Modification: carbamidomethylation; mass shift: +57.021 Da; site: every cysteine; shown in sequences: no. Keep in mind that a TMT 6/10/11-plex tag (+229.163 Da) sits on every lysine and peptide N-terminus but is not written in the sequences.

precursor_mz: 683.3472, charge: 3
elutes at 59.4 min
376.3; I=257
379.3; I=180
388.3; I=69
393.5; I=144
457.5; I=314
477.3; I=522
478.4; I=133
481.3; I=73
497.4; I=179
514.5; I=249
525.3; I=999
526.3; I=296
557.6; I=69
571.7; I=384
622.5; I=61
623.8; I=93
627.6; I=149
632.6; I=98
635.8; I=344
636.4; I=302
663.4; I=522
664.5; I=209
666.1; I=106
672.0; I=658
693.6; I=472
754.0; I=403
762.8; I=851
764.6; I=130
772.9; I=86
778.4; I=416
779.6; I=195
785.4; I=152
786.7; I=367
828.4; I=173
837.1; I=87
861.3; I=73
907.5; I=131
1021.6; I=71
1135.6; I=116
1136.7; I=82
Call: TGHPYQNNEDWTK - very high
PTMs: only the fixed ones; Chemical formula: C85[13C]8H136N22[15N]2O28; Theoretical neutral mass: 2047.0165 Da; Precursor mass error: +1.6 ppm; Explained intensity: 77%; Cleavages seen: 11 of 12; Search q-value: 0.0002; Species: Paratrimastix pyriformis
Fragment ions:
mz,ion
525.3,b(3)
762.8,y(10)^2
477.3,y(2)
663.4,y(3)
693.6,b(10)^2
778.4,y(4)
571.7,b(8)^2
786.7,b(11)^2
635.8,b(9)^2
457.5,b(6)^2
526.3,b(3) 13C
376.3,y(1)
514.5,b(7)^2
664.5,y(3) 13C
779.6,y(4) 13C
497.4,a(3)
828.4,b(12)-17^2 or b(12)-18^2
785.4,b(5)
393.5,b(5)^2
478.4,y(2) 13C
907.5,y(5)
1135.6,y(7)
632.6,y(8)^2
837.1,b(12)^2
1136.7,y(7) 13C
1021.6,y(6)
388.3,b(2)
622.5,b(4)

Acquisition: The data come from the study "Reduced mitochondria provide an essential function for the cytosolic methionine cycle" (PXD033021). Sample source (organism): Paratrimastix pyriformis. Digestion protease: trypsin. Instrument used: Orbitrap Fusion. Fragmentation used: CID. Low-resolution MS/MS; allow 0.5 m/z on fragment masses.